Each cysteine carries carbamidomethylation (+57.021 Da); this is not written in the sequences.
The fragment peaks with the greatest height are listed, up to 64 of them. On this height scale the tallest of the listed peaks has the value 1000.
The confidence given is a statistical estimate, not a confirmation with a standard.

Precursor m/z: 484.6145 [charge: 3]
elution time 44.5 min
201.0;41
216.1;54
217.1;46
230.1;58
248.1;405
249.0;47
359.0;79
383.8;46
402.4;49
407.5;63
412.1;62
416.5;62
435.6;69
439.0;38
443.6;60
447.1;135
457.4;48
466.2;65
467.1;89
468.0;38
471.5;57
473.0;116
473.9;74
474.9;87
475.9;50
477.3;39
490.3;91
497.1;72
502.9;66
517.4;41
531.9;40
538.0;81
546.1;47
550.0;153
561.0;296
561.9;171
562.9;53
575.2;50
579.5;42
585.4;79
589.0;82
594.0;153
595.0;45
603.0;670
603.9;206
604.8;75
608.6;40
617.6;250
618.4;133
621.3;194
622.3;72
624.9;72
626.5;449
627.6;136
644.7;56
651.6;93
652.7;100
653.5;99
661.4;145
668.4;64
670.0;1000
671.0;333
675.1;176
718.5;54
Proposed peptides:
- ISKKFNLMLETK: high
Elemental formula: C66H114N16O18S
Calculated monoisotopic mass: 1450.8218 Da
Bond coverage: 7 of 11
Neutral mass: 1450.822 Da
Order not shown by the fragments: F5-N6, L9-E10, T11-K12
Annotation: y2 248.1, y4 490.3, y5 621.3, y10(2+) 626.5, y11(2+) 670.0, y11(3+) 447.1, b2 201.0, b4 457.4, b6 718.5, b10(2+) 603.0, b8-H2O(2+) 473.0, b10-H2O(2+) 594.0, y5 13C 622.3

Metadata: For digestion, trypsin was used. These are CID spectra acquired on LTQ Orbitrap Elite. The fragment scans are low resolution (about ±0.5 m/z).